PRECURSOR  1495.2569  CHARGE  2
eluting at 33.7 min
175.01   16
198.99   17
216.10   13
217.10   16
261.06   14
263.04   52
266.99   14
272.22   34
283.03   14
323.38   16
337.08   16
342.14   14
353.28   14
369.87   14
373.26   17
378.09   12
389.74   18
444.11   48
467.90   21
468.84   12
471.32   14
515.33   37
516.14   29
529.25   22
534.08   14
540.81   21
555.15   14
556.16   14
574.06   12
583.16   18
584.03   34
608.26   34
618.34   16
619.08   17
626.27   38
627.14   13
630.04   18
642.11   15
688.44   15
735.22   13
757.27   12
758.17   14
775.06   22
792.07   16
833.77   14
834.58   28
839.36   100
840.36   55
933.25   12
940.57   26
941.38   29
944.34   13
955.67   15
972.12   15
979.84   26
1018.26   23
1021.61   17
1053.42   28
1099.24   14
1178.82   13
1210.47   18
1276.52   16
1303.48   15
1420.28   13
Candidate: EIAGESGIETTDALLADYSITPQVAATPR, 90%
PTMs: none | Formula: C129H209N33O48 | Theoretical neutral mass: 2988.4928 Da | Intensity explained: 30% | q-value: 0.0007 | Protein's organism: Drosophila melanogaster | Neutral mass: 2988.499 Da
Matched peaks:
- 175.01: y(1)+
- 272.22: y(2)+
- 373.26: y(3)+
- 444.11: y(4)+
- 515.33: y(5)+
- 839.36: y(8)+
- 940.57: y(9)+
- 757.27: b(8)+
- 353.28: b(4)-H2O+
- 626.27: b(7)-H2O+
- 627.14: b(7)-H2O+ M+1
- 840.36: y(8)+ M+1

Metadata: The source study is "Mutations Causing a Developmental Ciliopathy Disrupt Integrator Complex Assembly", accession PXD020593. Species listed for the study: Drosophila melanogaster and Homo sapiens. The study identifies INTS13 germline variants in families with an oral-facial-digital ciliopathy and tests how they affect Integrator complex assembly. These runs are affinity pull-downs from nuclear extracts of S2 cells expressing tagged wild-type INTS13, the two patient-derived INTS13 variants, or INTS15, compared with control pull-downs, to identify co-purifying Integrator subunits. Enzyme: trypsin. MS used: Orbitrap Fusion. MS2 resolution: low (0.5 m/z tolerance).